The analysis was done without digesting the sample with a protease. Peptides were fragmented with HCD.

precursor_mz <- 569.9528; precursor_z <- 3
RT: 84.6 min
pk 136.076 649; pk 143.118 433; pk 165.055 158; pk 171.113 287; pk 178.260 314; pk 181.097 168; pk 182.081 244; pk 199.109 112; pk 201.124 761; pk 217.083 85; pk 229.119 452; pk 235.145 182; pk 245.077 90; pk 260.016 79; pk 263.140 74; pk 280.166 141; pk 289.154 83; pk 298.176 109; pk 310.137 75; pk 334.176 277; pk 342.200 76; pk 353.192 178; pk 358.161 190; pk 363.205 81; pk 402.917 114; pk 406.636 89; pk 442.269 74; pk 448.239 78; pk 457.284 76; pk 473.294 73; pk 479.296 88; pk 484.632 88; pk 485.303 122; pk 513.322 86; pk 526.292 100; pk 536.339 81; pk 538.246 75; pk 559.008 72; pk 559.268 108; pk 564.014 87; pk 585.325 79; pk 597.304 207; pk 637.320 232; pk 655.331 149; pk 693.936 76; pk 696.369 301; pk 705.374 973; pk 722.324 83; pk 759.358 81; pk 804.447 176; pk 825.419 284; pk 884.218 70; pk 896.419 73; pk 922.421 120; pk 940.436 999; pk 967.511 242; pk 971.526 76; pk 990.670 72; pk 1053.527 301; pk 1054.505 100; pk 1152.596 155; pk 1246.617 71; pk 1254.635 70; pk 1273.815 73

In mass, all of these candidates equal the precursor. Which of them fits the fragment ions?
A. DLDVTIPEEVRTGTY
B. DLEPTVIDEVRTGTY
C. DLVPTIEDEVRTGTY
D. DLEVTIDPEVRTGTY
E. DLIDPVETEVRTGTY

Answer: B
The number of matched b and y ions is 5 for A, 10 for B, 7 for C, 6 for D and 6 for E.

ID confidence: high, 99%
Fragment assignments: 182.08 y1, 597.30 y5, 696.37 y6, 825.42 y7, 940.44 y8, 1053.53 y9, 1152.60 y10, 229.12 b2, 358.16 b3, 655.33 b6, 922.42 y8-H2O, 538.25 b5-H2O, 637.32 b6-H2O, 201.12 a2, 171.11 internal PT-CO, 181.10 internal PT-H2O, 199.11 internal PT, 217.08 internal DE-CO, 245.08 internal DE, 280.17 internal PTV-H2O, 298.18 internal PTV, 136.08 Y immonium